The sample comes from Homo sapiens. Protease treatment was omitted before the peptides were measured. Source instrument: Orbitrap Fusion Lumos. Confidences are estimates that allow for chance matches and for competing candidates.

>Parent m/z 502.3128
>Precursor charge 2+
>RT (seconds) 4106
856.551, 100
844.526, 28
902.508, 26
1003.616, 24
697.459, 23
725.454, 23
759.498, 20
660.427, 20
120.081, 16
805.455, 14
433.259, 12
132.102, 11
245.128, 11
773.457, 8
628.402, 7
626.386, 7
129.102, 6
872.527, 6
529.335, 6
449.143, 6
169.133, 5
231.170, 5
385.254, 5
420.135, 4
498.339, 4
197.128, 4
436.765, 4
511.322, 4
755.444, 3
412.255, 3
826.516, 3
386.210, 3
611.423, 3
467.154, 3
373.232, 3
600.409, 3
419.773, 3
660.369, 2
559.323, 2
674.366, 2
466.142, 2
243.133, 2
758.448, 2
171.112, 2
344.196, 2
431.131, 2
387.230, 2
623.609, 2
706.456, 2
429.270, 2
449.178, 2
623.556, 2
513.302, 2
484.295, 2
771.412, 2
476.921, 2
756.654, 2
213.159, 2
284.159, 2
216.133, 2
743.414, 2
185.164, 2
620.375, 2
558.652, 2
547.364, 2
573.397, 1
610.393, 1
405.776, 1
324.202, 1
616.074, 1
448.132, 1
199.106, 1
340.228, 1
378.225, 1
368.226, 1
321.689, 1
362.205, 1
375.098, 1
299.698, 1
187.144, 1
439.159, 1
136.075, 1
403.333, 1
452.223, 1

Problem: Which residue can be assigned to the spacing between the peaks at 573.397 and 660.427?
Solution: Gap: 87.030 | Match: serine (S) | Residue mass: 87.032

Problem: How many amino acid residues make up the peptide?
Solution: Residue count: 9.

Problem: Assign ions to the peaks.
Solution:
mz,ion
120.081,immonium F
132.102,y1
169.133,internal PV-28
197.128,internal PV
213.159,y2-18
216.133,internal SK
231.170,y2
245.128,b2
284.159,internal PVS
344.196,b3
378.225,b7-18^2+
387.230,b7^2+
412.255,internal PVSK
419.773,y8-18^2+
436.765,b8^2+
513.302,internal PVSKT
559.323,b5
573.397,y5
626.386,internal PVSKTL
660.369,b6
660.427,y6
755.444,b7-18
759.498,y7
773.457,b7
844.526,a8
856.551,y8
872.527,b8
1003.616,precursor

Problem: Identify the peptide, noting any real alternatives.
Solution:
1) FPVSKTLVL, 99%

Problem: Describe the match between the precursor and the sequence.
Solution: The m/z should be 502.3130 in theory, so the error is -0.3 ppm.